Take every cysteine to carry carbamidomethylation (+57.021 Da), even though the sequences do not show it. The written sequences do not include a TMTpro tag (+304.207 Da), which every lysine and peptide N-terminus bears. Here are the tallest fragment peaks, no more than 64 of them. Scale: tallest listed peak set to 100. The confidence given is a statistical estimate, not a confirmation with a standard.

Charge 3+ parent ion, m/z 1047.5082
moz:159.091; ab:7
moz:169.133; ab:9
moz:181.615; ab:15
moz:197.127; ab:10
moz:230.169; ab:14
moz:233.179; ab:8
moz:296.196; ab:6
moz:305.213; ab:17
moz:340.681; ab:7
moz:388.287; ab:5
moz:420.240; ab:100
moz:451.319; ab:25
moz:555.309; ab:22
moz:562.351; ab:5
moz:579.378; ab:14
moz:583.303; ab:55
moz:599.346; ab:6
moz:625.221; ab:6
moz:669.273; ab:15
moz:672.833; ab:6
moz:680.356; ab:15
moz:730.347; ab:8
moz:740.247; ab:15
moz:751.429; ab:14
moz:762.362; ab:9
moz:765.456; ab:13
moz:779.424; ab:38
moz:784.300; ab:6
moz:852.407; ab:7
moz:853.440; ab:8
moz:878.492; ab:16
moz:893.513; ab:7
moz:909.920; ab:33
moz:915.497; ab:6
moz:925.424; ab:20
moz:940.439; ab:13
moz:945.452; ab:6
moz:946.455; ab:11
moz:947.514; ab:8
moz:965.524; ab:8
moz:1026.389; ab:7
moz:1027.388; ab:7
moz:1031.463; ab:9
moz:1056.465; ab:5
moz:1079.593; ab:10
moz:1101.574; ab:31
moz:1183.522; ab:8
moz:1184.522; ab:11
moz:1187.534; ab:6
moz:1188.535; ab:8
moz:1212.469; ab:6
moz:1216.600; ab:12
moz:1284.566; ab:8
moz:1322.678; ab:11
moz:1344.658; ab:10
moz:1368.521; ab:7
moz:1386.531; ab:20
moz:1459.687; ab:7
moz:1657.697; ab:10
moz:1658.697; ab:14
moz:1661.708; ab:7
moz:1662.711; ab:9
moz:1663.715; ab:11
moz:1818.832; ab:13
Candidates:
- DYPVVSIEDPFDQDDWGAWQK with a sodium ion in place of a proton (+21.982 Da) (unlocalised) | probable
Protein's organism: Homo sapiens
Peak assignments:
moz:159.091; ab:7; annotation:immonium W
moz:169.133; ab:9; annotation:PV-CO internal
moz:181.615; ab:15; annotation:none
moz:197.127; ab:10; annotation:PV internal
moz:230.169; ab:14; annotation:none
moz:233.179; ab:8; annotation:none
moz:296.196; ab:6; annotation:PVV internal
moz:305.213; ab:17; annotation:whole tag
moz:340.681; ab:7; annotation:none
moz:388.287; ab:5; annotation:none
moz:420.240; ab:100; annotation:b1
moz:451.319; ab:25; annotation:y1
moz:555.309; ab:22; annotation:a2
moz:562.351; ab:5; annotation:y2-NH3
moz:579.378; ab:14; annotation:y2
moz:583.303; ab:55; annotation:b2
moz:599.346; ab:6; annotation:none
moz:625.221; ab:6; annotation:none
moz:669.273; ab:15; annotation:none
moz:672.833; ab:6; annotation:none
moz:680.356; ab:15; annotation:b3
moz:730.347; ab:8; annotation:y9++
moz:740.247; ab:15; annotation:PFDQDD(+21.98) internal
moz:751.429; ab:14; annotation:a4
moz:762.362; ab:9; annotation:none
moz:765.456; ab:13; annotation:y3
moz:779.424; ab:38; annotation:b4
moz:784.300; ab:6; annotation:none
moz:852.407; ab:7; annotation:none
moz:853.440; ab:8; annotation:none
moz:878.492; ab:16; annotation:b5
moz:893.513; ab:7; annotation:y5
moz:909.920; ab:33; annotation:y12++
moz:915.497; ab:6; annotation:none
moz:925.424; ab:20; annotation:none
moz:940.439; ab:13; annotation:none
moz:945.452; ab:6; annotation:none
moz:946.455; ab:11; annotation:none
moz:947.514; ab:8; annotation:b6-H2O
moz:965.524; ab:8; annotation:b6
moz:1026.389; ab:7; annotation:none
moz:1027.388; ab:7; annotation:none
moz:1031.463; ab:9; annotation:none
moz:1056.465; ab:5; annotation:none
moz:1079.593; ab:10; annotation:y6
moz:1101.574; ab:31; annotation:none
moz:1183.522; ab:8; annotation:none
moz:1184.522; ab:11; annotation:none
moz:1187.534; ab:6; annotation:none
moz:1188.535; ab:8; annotation:none
moz:1212.469; ab:6; annotation:none
moz:1216.600; ab:12; annotation:y7
moz:1284.566; ab:8; annotation:none
moz:1322.678; ab:11; annotation:b9
moz:1344.658; ab:10; annotation:none
moz:1368.521; ab:7; annotation:none
moz:1386.531; ab:20; annotation:none
moz:1459.687; ab:7; annotation:y9
moz:1657.697; ab:10; annotation:none
moz:1658.697; ab:14; annotation:none
moz:1661.708; ab:7; annotation:none
moz:1662.711; ab:9; annotation:none
moz:1663.715; ab:11; annotation:none
moz:1818.832; ab:13; annotation:y12

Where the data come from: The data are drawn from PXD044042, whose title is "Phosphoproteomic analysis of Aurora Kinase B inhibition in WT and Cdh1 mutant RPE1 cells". organism=Homo sapiens. The study asks how inhibition of Aurora kinase B with barasertib changes protein phosphorylation in wild-type and Cdh1 mutant RPE1 cells. Conditions were multiplexed with TMT16 labelling, and phosphopeptides were enriched and analysed; both runs hold the pooled labelled mix. Conditions of this sample: strain: RPE1; material: cells; tmt mix: wild type and Cdh1 mutant, barasertib and untreated. Proteins were proteolysed with trypsin. Fragment spectra were generated by HCD and measured on Orbitrap Eclipse.